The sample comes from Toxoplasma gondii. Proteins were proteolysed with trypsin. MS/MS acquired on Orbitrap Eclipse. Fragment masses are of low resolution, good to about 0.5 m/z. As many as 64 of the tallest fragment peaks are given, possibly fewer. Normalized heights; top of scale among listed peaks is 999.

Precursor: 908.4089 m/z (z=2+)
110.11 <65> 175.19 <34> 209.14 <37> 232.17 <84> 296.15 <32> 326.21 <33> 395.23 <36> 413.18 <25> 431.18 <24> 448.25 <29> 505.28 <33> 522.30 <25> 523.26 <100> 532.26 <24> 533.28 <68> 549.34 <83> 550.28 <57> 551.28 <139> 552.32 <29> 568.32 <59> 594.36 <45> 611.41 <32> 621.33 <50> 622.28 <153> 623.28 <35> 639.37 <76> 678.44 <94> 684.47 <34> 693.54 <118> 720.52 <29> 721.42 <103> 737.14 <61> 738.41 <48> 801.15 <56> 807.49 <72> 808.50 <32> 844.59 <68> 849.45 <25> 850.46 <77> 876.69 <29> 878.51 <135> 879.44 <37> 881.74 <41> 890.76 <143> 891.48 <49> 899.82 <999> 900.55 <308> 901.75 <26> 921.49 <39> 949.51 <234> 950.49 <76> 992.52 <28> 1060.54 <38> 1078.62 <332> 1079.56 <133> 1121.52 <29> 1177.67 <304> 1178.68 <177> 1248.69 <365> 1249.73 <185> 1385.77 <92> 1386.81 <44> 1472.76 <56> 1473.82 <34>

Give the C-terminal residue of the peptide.
Arginine, symbol R.

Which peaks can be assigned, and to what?
110.11  immonium H
175.19  y1
232.17  y2
326.21  b4-18
413.18  b5-18
448.25  y4
532.26  y5-17
549.34  y5
551.28  b6-17
552.32  b6-17 13C
568.32  b6
611.41  a7
621.33  b7-18
622.28  b7-17
623.28  b7-17 13C
639.37  b7
678.44  y6
693.54  y13^2
720.52  b8-18
721.42  b8-17
737.14  y14^2
738.41  b8
801.15  y16^2
807.49  y7
808.50  y7 13C
844.59  y17^2
849.45  b9-18
850.46  b9-17
878.51  y8
879.44  y8 13C
899.82  p-18^2
921.49  b10-17
949.51  y9
950.49  y9 13C
992.52  b11-17
1060.54  y10-18
1078.62  y10
1079.56  y10 13C
1121.52  b12-17
1177.67  y11
1178.68  y11 13C
1248.69  y12
1249.73  y12 13C
1385.77  y13
1386.81  y13 13C
1472.76  y14
1473.82  y14 13C

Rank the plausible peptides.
{"QSGASHAVEAAEETSEGR": "99%"}

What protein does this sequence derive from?
Proteophosphoglycan PPG1 (PPG1, A0A125YQC7), residues 1227 to 1244.

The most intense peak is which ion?
Assignment for m/z 899.82: p-18^2, i.e. the whole peptide after loss of water.